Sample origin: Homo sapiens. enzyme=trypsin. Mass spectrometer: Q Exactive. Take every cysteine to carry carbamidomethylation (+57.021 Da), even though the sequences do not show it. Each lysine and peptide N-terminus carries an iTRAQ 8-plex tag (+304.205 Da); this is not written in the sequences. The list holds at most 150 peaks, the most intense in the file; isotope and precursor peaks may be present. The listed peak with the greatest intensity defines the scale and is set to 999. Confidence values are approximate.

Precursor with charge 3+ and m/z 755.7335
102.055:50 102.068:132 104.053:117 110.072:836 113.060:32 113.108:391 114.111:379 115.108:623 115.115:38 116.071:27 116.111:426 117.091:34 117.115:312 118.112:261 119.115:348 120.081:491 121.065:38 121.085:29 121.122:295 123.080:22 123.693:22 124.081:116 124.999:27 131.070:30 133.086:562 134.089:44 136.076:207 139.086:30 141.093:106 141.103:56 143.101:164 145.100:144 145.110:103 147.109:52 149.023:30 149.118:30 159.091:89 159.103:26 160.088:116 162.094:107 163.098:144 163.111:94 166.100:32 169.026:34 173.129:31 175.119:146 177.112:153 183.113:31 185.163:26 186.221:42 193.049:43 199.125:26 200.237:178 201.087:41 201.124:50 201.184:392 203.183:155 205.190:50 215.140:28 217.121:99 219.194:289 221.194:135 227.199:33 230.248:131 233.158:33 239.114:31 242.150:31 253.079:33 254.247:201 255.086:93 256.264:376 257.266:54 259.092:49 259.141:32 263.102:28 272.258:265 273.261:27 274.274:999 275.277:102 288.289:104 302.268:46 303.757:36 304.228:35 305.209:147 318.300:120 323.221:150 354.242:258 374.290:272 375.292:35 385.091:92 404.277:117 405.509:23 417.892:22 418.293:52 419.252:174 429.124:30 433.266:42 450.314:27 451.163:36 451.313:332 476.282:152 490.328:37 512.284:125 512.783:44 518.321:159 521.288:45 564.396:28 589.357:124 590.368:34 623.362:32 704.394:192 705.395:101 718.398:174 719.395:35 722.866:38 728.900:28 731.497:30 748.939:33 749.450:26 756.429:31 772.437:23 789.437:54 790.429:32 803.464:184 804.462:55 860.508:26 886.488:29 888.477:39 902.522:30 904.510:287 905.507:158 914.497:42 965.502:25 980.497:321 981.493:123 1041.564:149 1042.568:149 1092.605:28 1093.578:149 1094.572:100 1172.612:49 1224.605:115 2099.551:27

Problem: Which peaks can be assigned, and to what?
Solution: y1 175.119, y4 476.282, y6 704.394, y7 803.464, y8 904.510, y9 1041.564, y9 2+ 521.288, y10 1172.612, b1 419.252, b2 518.321, b3 589.357, b4 718.398, b6 980.497, b7 1093.578, b8 1224.605, y2-NH3 259.141, y8-H2O 886.488, y9-H2O 2+ 512.284, b10-H2O 2+ 722.866, a2 490.328, E immonium 102.055, M immonium 104.053, H immonium 110.072, tag reporter 113.108, tag reporter 114.111, tag reporter 115.108, tag reporter 115.115, tag reporter 116.111, tag reporter 117.115, tag reporter 118.112, tag reporter 119.115, tag reporter 121.122, y9-H2O 2+ iso1 512.783, y6 iso1 705.395, b4 iso1 719.395, y7 iso1 804.462, y8 iso1 905.507, b6 iso1 981.493, y9 iso1 1042.568, b7 iso1 1094.572

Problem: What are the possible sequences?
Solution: NVAEFDLMHTVVESLTR
Confidence: 99%

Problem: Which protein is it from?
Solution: Collagen alpha-1(XIV) chain (COL14A1, Q05707), residues 316 to 332.

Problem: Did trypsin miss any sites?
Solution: The peptide contains none.

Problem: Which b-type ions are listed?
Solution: b1, b2, b3, b4, b6, b7 and b8.